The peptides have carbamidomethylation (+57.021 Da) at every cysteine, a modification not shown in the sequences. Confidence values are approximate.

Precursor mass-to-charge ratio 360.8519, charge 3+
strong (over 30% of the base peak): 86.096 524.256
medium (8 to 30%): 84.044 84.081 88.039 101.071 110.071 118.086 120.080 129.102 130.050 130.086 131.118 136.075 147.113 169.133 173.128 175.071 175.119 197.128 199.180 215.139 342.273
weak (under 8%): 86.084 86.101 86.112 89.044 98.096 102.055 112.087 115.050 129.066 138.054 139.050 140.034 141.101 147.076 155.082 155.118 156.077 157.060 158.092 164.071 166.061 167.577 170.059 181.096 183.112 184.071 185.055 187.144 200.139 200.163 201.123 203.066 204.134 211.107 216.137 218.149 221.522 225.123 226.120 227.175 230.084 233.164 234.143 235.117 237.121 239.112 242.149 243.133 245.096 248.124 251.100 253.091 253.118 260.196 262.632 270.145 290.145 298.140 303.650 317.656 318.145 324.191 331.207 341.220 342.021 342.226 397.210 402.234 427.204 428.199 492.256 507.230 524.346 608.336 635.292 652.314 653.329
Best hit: DSLIQPHDR
Certainty: firm, 99%
Theoretical neutral mass: 1079.5360 Da
Explained intensity: 41%
Cleavages seen: 6 of 8
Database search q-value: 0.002
Protein: Inner nuclear membrane protein Man1 (LEMD3, Q9Y2U8)
Species: Homo sapiens
Neutral mass: 1079.534 Da
Stretches of unproven order: D1-S2
What each peak is: 175.119 -> y1, 290.145 -> y2, 427.204 -> y3, 524.256 -> y4, 262.632 -> y4^2, 652.314 -> y5, 203.066 -> b2, 158.092 -> y1-NH3, 507.230 -> y4-NH3, 635.292 -> y5-NH3, 317.656 -> y5-H2O^2, 318.145 -> y5-NH3^2, 185.055 -> b2-H2O, 298.140 -> b3-H2O, 88.039 -> a1, 175.071 -> a2, 84.044 -> immonium Q-NH3, 86.096 -> immonium L/I, 101.071 -> immonium Q, 110.071 -> immonium H, 112.087 -> immonium R-NH3, 89.044 -> a1 isotope

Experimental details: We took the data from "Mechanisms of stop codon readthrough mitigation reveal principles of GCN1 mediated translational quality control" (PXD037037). Organisms in this study: Caenorhabditis elegans and Homo sapiens. Protein cleavage by trypsin. MS/MS on Q Exactive HF, fragmentation by HCD.